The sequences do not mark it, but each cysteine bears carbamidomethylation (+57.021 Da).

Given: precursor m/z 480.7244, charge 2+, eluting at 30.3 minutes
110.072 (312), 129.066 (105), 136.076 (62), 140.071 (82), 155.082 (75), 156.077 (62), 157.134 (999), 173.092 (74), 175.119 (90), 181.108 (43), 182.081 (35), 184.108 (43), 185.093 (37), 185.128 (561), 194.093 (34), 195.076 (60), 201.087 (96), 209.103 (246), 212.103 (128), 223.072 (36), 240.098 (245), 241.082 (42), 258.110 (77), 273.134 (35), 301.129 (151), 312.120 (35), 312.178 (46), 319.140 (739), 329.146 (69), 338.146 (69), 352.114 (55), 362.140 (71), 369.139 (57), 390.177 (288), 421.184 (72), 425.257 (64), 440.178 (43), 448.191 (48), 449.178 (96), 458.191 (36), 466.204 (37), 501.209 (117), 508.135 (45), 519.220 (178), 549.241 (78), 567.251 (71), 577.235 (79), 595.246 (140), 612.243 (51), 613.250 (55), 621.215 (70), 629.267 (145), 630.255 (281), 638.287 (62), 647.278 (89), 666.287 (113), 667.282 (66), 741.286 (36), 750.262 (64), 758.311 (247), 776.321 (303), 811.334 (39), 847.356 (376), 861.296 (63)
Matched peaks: 182.081: y1 +Y, 319.140: y2 +H, 390.177: y3 +A, 519.220: y4 +E, 647.278: y5 +Q, 776.321: y6 +E, 847.356: y7 +A, 185.128: b2 +LA, 301.129: y2-H2O, 501.209: y4-H2O, 629.267: y5-H2O, 630.255: y5-NH3, 758.311: y6-H2O, 157.134: a2, 173.092: internal AE-CO, 181.108: internal AH-CO, 201.087: internal AE, 209.103: internal AH, 240.098: internal EQ-H2O, 258.110: internal EQ, 329.146: internal AEQ, 338.146: internal EAH, 458.191: internal AEQE, 466.204: internal QEAH, 110.072: immonium H, 136.076: immonium Y
Possible identities:
1. LAEQEAHY, probability 0.99
Chemical formula: C42H61N11O15
Precursor mass error: -0.6 ppm
Explained intensity: 71%
Protein match: GTPase IMAP family member 4 (GIMAP4, Q9NUV9)
Position in protein: 283-290
Species: Homo sapiens
Measured neutral mass: 959.434 Da

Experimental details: Organism(s): Homo sapiens. Fragmentation was done with HCD.